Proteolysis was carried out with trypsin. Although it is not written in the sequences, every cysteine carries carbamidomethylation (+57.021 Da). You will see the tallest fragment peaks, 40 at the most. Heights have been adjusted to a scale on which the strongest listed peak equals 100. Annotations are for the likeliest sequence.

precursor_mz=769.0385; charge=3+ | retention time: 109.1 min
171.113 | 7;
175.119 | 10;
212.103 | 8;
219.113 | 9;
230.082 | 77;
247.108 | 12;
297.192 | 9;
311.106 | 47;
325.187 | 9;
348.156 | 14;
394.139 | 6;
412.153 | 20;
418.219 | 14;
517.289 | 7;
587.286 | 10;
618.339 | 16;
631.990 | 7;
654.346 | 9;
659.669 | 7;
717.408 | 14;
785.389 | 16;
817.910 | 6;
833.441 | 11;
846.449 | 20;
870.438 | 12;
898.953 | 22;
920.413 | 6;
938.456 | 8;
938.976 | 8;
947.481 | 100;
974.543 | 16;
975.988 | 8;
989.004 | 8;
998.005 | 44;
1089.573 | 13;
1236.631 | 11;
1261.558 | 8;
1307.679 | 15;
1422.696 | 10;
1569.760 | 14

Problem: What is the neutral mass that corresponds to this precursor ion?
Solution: 2304.094 Da, from (m/z − 1.00728) × 3.

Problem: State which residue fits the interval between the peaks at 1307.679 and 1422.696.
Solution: Spacing 115.017 -> aspartate (D), residue mass 115.027.

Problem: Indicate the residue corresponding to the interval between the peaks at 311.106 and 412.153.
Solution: A difference of 101.047 is observed; it matches threonine (T), residue mass 101.048.

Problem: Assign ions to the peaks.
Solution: 947.481 [y17^2]; 311.106 [b2]; 998.005 [y18^2]; 898.953 [y16^2]; 846.449 [y7]; 412.153 [b3]; 974.543 [y8]; 618.339 [y5]; 785.389 [y13^2]; 1307.679 [y11]; 348.156 [b3-64]; 418.219 [y3]; 717.408 [y6]; 1569.760 [y13]; 1089.573 [y9]; 870.438 [y15^2]; 247.108 [b2-64]; 1236.631 [y10]; 587.286 [PGGIFD internal]; 175.119 [y1]; 1422.696 [y12]; 325.187 [PGGI internal]; 219.113 [AF internal]; 654.346 [y11^2]; 938.976 [y17-17^2]; 989.004 [y18-18^2]; 212.103 [PGG internal]; 517.289 [y4]; 171.113 [GI internal]; 631.990 [y17^3]; 394.139 [b3-18]

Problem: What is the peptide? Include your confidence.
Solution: YM(+15.99)TPGGIFDAFDKEVTVWGR
P(correct): 99%